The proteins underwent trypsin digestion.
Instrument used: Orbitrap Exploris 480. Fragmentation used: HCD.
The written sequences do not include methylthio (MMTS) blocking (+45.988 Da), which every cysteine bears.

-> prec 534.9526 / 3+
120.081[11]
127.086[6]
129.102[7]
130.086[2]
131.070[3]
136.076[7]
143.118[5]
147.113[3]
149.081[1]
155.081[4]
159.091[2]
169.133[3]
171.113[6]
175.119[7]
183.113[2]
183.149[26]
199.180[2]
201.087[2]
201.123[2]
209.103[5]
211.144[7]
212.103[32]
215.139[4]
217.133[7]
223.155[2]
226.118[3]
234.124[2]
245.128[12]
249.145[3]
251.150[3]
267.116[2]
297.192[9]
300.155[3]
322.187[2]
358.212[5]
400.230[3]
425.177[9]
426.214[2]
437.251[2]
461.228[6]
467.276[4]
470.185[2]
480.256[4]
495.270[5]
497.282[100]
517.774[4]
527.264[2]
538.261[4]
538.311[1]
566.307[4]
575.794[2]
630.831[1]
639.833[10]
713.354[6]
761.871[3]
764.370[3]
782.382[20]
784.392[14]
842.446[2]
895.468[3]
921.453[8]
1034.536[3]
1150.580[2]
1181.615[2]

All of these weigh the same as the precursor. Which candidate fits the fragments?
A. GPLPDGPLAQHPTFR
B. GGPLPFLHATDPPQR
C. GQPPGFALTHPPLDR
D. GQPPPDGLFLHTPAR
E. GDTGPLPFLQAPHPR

Option B.

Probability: 99%
Peak assignments: Imm-F = 120.08, int. GP-CO = 127.09, int. GP = 155.08, y1 = 175.12, int. PL-CO = 183.15, int. HA = 209.10, int. PL = 211.14, b3 = 212.10, int. PF-CO = 217.13, int. LH-CO = 223.16, int. PQ = 226.12, int. PF = 245.13, y4++ = 249.15, int. LH = 251.15, int. LHA = 322.19, int. LPF = 358.21, y3 = 400.23, int. HATD = 425.18, y8++ = 461.23, y4-NH3 = 480.26, int. PFLH = 495.27, y4 = 497.28, y9++ = 517.77, int. PFLHA = 566.31, y11-H2O++ = 630.83, y11++ = 639.83, y6 = 713.35, y7 = 784.39, y8 = 921.45, y9 = 1034.54, y10 = 1181.62